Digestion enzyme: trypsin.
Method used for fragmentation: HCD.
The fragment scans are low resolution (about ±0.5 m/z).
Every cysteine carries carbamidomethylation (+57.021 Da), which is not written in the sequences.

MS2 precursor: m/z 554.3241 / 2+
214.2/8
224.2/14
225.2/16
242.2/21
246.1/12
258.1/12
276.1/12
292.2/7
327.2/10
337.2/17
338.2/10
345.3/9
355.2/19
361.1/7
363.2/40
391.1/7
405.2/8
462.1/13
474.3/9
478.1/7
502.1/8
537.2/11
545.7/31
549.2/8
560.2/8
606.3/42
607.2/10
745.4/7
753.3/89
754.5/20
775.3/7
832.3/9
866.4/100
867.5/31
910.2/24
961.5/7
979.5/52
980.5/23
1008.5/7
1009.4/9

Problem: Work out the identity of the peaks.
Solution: 276.1 is y2 +EK; 363.2 is y3 +S; 462.1 is y4 +V; 549.2 is y5 +S; 606.3 is y6 +G; 753.3 is y7 +F; 866.4 is y8 +I; 979.5 is y9 +L; 242.2 is b2 +KL; 355.2 is b3 +I; 745.4 is b7; 832.3 is b8 +S; 258.1 is y2-H2O; 224.2 is b2-H2O; 225.2 is b2-NH3; 337.2 is b3-H2O; 214.2 is a2; 327.2 is a3; 474.3 is a4; 607.2 is y6 13C; 754.5 is y7 13C; 867.5 is y8 13C; 980.5 is y9 13C

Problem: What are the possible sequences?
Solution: {"KLIFGSVSEK": "firm"}

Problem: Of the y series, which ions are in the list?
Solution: y2, y3, y4, y5, y6, y7, y8 and y9.